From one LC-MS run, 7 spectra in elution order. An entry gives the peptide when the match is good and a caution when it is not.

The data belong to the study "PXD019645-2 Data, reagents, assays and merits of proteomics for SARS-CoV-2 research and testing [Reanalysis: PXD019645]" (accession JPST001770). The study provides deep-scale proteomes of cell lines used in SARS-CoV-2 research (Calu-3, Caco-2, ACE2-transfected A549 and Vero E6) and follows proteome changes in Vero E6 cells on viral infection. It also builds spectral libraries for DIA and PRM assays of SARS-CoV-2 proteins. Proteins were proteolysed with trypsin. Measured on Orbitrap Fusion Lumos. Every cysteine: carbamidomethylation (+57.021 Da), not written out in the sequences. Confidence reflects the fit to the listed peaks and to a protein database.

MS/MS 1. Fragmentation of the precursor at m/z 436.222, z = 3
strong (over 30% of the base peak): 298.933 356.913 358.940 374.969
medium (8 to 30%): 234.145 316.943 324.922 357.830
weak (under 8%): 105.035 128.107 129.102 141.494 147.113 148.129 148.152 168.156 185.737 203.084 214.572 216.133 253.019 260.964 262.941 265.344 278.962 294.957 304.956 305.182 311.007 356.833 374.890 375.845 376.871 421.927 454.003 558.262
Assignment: none found
Neutral mass: 1305.644 Da

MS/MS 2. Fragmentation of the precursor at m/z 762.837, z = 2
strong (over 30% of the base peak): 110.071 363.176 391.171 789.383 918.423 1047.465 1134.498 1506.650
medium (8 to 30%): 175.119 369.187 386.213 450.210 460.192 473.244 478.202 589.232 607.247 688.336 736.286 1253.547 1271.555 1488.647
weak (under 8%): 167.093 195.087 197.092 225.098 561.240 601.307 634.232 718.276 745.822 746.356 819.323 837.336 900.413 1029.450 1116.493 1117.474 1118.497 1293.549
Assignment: unassigned
Neutral mass: 1523.659 Da

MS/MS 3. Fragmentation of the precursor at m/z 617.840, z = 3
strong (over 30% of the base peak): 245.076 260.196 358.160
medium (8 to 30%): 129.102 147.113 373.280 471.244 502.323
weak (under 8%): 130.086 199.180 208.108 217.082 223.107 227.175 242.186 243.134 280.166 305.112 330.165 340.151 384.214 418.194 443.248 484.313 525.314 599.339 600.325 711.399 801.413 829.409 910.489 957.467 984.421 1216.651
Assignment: no peptide assigned
Neutral mass: 1850.498 Da

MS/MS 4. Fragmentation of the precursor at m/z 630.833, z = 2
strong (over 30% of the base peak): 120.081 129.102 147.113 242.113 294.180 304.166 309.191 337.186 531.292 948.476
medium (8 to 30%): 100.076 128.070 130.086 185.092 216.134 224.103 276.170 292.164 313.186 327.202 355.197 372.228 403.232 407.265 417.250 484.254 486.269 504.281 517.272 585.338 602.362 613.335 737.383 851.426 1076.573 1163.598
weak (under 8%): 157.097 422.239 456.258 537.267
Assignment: no peptide assigned
Neutral mass: 1259.651 Da

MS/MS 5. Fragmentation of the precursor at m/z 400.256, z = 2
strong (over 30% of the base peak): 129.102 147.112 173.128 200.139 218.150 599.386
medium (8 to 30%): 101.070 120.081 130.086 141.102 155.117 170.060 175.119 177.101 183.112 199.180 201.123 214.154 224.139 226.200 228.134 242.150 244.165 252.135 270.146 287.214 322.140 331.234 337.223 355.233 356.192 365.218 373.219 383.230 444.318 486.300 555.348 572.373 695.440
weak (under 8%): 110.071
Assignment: QVQLLAK
Probability: 0.85
Alternative assignments: n/a
Monoisotopic mass: 798.4963 Da | Neutral mass: 798.497 Da
Peaks accounted for: [(147.112, "y1"), (218.150, "y2"), (331.234, "y3"), (444.318, "y4"), (572.373, "y5"), (228.134, "b2"), (356.192, "b3"), (129.102, "y1-18"), (130.086, "y1-17"), (201.123, "y2-17"), (555.348, "y5-17"), (101.070, "a1"), (200.139, "a2"), (355.233, "internal QLL")]

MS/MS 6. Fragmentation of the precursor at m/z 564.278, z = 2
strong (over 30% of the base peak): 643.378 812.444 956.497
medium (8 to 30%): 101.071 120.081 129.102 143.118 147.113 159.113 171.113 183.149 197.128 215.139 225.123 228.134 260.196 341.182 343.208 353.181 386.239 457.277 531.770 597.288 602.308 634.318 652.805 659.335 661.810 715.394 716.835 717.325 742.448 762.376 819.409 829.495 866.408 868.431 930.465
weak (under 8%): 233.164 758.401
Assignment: no confident match
Neutral mass: 1126.541 Da

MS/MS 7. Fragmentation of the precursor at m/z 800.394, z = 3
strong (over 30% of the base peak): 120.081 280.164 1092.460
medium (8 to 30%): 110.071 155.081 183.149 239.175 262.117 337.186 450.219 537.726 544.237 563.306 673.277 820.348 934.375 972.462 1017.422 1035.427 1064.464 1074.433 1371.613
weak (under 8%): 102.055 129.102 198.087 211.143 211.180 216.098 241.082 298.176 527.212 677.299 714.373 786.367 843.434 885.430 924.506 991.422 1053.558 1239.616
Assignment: none found
Neutral mass: 2398.160 Da